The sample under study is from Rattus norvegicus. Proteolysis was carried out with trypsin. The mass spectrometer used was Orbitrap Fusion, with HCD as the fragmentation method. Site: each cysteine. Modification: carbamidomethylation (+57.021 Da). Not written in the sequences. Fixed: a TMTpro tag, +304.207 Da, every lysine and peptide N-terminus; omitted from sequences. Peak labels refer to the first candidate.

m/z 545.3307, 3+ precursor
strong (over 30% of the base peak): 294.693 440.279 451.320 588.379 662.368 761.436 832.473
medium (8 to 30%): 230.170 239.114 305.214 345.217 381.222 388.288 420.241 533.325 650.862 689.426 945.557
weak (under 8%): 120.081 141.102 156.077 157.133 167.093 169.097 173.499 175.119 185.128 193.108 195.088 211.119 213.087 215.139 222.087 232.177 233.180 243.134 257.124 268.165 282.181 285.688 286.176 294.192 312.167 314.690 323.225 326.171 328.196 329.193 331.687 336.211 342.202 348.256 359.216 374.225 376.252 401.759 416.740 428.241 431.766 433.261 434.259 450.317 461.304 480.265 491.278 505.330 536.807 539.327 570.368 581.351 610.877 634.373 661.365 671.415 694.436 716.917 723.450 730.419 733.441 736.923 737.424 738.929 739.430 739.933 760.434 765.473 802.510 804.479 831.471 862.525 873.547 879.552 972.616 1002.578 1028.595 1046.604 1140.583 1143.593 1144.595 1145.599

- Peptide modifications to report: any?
  No, there is none to report.

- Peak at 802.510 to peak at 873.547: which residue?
  The observed gap, 71.037, agrees with the residue mass of alanine (A), 71.037.

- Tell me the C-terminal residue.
  Lysine, written K.

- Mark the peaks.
  451.32 (y1) | 588.38 (y2) | 294.69 (y2 2+) | 689.43 (y3) | 345.22 (y3 2+) | 802.51 (y4) | 401.76 (y4 2+) | 873.55 (y5) | 972.62 (y6) | 420.24 (b1) | 533.33 (b2) | 662.37 (b3) | 761.44 (b4) | 832.47 (b5) | 945.56 (b6) | 1046.60 (b7) | 570.37 (y2-H2O) | 286.18 (y2-NH3 2+) | 671.42 (y3-H2O) | 336.21 (y3-H2O 2+) | 1028.60 (b7-H2O) | 505.33 (a2) | 634.37 (a3) | 733.44 (a4) | 804.48 (a5) | 539.33 (p-H2O 3+) | 157.13 (int. AL-CO) | 185.13 (int. AL) | 211.12 (int. TH-CO) | 215.14 (int. LT) | 239.11 (int. TH) | 243.13 (int. LE) | 342.20 (int. LEV) | 305.21 (intact tag)

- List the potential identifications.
  DLEVALTHK (0.99)